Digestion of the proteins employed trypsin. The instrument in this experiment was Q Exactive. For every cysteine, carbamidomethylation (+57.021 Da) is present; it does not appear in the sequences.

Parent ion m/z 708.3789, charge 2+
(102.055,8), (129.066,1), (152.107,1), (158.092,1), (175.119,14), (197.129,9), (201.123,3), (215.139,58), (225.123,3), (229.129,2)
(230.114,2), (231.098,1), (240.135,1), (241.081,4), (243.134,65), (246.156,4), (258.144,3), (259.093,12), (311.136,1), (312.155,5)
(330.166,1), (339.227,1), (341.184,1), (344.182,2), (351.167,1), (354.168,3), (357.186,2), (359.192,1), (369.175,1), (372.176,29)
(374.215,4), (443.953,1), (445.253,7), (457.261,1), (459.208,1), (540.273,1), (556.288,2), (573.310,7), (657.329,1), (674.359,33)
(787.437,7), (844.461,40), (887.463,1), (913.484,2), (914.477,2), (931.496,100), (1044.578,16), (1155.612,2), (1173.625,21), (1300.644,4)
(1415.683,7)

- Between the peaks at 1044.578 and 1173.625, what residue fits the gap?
  Taking the difference yields 129.047, in agreement with glutamate (E), residue mass 129.043.

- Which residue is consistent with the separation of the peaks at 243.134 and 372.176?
  The gap comes to 129.042. The residue that fits is glutamate (E), residue mass 129.043.

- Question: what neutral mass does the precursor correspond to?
  Multiplying (m/z − 1.00728) by 2 gives a neutral mass of 1414.743 Da.

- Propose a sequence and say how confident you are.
  LEEISGLTQAQAR
Posterior probability: 0.99

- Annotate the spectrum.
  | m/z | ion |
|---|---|
| 102.055 | E immonium |
| 158.092 | y1-NH3 |
| 175.119 | y1 |
| 201.123 | int(IS) |
| 215.139 | a2 |
| 225.123 | b2-H2O |
| 229.129 | y2-NH3 |
| 230.114 | int(TQ) |
| 231.098 | int(EE-CO) |
| 240.135 | int(ISG-H2O) |
| 241.081 | int(EE-H2O) |
| 243.134 | b2 |
| 246.156 | y2 |
| 258.144 | int(ISG) |
| 259.093 | int(EE) |
| 312.155 | int(EIS-H2O) |
| 330.166 | int(EIS) |
| 344.182 | a3 |
| 354.168 | b3-H2O |
| 357.186 | y3-NH3 |
| 359.192 | int(SGLT) |
| 372.176 | b3 |
| 374.215 | y3 |
| 445.253 | y4 |
| 459.208 | int(EEIS) |
| 556.288 | y5-NH3 |
| 573.310 | y5 |
| 657.329 | y6-NH3 |
| 674.359 | y6 |
| 787.437 | y7 |
| 844.461 | y8 |
| 913.484 | y9-H2O |
| 914.477 | y9-NH3 |
| 931.496 | y9 |
| 1044.578 | y10 |
| 1155.612 | y11-H2O |
| 1173.625 | y11 |

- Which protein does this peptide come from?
  Ribonuclease Y (rny, A0A0B7GVG2, Treponema phagedenis), residues 135 to 147.

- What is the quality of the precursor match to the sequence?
  Against the calculated m/z of 708.3781, the error is +1.2 ppm.